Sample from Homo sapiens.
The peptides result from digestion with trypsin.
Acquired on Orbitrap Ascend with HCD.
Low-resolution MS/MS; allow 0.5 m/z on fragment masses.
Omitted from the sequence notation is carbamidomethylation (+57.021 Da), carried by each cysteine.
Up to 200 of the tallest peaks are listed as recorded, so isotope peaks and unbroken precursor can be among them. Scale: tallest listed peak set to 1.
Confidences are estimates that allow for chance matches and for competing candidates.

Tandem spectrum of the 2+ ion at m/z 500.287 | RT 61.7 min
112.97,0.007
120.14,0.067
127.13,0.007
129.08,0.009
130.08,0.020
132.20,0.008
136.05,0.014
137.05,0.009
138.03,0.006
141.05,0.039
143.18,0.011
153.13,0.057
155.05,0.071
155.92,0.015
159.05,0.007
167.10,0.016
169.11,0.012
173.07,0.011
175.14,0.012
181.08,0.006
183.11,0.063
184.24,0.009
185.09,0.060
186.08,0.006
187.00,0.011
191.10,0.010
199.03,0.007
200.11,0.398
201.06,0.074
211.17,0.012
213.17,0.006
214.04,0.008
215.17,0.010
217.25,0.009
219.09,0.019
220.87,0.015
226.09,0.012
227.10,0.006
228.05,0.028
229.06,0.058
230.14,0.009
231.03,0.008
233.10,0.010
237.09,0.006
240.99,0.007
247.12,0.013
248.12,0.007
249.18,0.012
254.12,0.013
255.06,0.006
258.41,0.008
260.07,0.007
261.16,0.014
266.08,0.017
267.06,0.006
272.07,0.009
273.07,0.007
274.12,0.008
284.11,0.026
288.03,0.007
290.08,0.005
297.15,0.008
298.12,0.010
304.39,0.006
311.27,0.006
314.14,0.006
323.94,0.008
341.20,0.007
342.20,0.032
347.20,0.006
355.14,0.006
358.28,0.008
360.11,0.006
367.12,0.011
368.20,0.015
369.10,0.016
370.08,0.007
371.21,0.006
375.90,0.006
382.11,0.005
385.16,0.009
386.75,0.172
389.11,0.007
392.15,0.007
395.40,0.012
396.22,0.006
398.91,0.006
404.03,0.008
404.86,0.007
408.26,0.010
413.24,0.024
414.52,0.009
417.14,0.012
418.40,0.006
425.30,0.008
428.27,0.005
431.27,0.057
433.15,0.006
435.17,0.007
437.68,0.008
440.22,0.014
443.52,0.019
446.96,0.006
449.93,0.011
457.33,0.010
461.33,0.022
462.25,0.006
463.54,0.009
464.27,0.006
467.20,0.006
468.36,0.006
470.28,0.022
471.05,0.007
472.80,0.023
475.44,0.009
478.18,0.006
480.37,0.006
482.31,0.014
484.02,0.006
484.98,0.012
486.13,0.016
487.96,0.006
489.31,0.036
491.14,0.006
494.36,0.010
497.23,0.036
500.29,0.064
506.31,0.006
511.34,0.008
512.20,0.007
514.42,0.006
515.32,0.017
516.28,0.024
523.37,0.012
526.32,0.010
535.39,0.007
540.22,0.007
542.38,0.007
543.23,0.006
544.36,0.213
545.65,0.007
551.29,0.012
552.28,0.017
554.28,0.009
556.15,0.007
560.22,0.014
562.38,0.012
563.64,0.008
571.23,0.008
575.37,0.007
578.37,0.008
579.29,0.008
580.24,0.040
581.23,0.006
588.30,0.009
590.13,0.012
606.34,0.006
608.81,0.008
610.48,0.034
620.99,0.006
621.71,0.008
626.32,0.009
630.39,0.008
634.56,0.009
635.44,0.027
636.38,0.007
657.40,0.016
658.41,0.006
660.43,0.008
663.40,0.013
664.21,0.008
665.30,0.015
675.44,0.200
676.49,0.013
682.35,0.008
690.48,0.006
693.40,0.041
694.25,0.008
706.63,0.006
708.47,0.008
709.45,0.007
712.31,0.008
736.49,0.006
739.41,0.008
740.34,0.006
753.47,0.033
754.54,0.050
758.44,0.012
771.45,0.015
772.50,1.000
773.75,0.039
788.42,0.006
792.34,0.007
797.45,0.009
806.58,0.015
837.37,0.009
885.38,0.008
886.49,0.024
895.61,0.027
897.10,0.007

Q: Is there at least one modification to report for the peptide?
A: Yes, record a heavy SILAC label on R8.

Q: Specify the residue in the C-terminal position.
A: Arginine, R.

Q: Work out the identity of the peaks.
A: 772.50 y6+, 200.11 a2+, 544.36 y4+, 675.44 y5+, 386.75 y6++, 120.14 immonium F, 185.09 y1+, 431.27 y3+, 228.05 b2+, 284.11 y2+, 413.24 y3-H2O+, 676.49 y5+ isotope

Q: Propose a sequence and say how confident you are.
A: NIPMLFVR(+10), 0.99

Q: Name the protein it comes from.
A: U6 snRNA-associated Sm-like protein LSm3 (LSM3, P62310), residues 81 to 88.

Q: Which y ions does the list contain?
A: y1, y2, y3, y4, y5 and y6.

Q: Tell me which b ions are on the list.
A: b2.